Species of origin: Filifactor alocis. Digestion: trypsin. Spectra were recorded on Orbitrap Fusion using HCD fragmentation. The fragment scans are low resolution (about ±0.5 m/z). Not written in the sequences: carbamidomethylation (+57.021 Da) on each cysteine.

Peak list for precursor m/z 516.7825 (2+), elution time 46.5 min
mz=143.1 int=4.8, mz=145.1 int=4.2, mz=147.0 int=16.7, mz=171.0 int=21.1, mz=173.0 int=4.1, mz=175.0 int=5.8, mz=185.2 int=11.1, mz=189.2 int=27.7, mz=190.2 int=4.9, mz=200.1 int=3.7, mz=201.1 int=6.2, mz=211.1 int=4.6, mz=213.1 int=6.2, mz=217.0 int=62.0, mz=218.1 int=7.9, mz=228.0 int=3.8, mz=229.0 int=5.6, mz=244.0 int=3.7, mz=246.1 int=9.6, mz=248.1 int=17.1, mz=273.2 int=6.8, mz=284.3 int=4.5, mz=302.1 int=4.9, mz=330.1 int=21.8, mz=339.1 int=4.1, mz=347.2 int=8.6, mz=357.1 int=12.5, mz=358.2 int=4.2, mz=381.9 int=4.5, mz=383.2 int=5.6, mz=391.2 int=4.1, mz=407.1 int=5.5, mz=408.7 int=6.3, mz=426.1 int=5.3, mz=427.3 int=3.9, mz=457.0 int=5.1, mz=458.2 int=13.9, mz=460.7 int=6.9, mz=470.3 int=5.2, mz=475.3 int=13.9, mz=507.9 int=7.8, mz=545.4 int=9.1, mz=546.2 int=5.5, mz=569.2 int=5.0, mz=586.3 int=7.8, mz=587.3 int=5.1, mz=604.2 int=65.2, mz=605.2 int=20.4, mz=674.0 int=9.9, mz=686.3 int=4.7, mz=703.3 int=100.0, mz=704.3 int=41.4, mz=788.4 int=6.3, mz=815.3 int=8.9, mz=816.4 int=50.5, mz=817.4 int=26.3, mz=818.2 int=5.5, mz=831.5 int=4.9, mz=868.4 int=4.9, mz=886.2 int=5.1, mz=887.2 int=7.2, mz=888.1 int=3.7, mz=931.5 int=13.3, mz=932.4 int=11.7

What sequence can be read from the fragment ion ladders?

The precursor at m/z 516.7825 with charge 2+ has a neutral mass of 1031.550 Da.

Take water plus a proton (19.018) as the start and read the y series from the C-terminus:
y1 147.0: +128.0 = K/Q
y2 248.1: +101.1 = T
y3 347.2: +99.1 = V
y4 475.3: +128.1 = K/Q
y5 604.2: +128.9 = E
y6 703.3: +99.1 = V
y7 816.4: +113.1 = L/I
y8 931.5: +115.1 = D
From the final y ion to the whole peptide (MH+): 101.1 = T

Reading from the N-terminal end, the b series starts at a proton (1.007):
b2 217.0: +216.0 = tentatively D + T, or E + S, order unknown
b3 330.1: +113.1 = L/I

The match is TDIVEQVTK (calculated mass 1031.550 Da). The mass differences alone cannot distinguish L from I or K from Q.

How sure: secure, 99%
Peak assignments: y6 703.3 | y5 604.2 | b2 217.0 | y7 816.4 | y6 iso1 704.3 | a2 189.2 | y7 iso1 817.4 | b3 330.1 | y5 iso1 605.2 | y2 248.1 | y1 147.0 | y4 475.3 | y8 931.5 | y3 347.2 | y5-18 586.3 | b8-18 868.4 | a3 302.1